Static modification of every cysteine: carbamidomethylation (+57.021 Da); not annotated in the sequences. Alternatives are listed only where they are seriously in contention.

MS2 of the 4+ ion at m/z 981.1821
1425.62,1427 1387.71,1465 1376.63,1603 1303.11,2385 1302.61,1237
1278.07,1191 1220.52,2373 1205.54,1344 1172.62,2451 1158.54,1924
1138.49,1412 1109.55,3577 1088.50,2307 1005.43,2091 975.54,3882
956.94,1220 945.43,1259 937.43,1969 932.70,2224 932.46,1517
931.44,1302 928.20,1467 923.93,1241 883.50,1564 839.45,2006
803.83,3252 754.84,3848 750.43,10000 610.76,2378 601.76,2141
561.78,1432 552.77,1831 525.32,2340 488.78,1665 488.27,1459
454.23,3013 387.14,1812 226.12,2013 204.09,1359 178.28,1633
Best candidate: no peptide assigned
Precursor neutral mass: 3920.699 Da

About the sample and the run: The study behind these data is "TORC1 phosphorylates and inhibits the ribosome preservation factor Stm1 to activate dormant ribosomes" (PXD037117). Species listed for the study: Saccharomyces cerevisiae and Homo sapiens. Conditions of this sample: extract: phosphopeptides (Fe(III)-IMAC enrichment). Instrument: Orbitrap Fusion Lumos.